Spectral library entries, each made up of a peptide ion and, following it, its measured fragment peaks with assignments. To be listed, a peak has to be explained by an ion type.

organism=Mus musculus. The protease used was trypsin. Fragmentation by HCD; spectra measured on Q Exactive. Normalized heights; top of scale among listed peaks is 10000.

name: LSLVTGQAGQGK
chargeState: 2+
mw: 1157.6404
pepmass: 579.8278
masses: [84.045, 84.081, 86.097, 101.071, 129.102, 130.086, 147.113, 159.077, 173.128, 183.113, 185.165, 186.088, 201.123, 204.134, 213.160, 257.124, 287.134, 296.197, 300.192, 314.210, 315.167, 332.193, 358.172, 389.214, 460.251, 571.285, 588.309, 628.306, 645.332, 728.371, 729.351, 746.379, 845.447, 958.525, 1045.568]
heights: [310, 673, 10000, 500, 1025, 280, 395, 231, 1619, 606, 1434, 367, 2372, 814, 449, 327, 372, 3223, 251, 739, 308, 449, 352, 1479, 1310, 367, 205, 189, 1709, 253, 348, 3740, 1412, 351, 358]
ion: ["imm(Q-NH3)", "imm(K-NH3)", "imm(L/I)", "imm(Q)", "y1-H2O", "y1-NH3", "y1", "internal TG", "a2", "b2-H2O", "internal LV-CO", "internal GQ", "b2", "y2", "internal LV", "internal GQA", "internal TGQ", "b3-H2O", "internal SLV", "b3", "y3-NH3", "y3", "internal TGQA", "y4", "y5", "y6-NH3", "y6", "y7-NH3", "y7", "y8-H2O", "y8-NH3", "y8", "y9", "y10", "y11"]
How sure: confident, 99%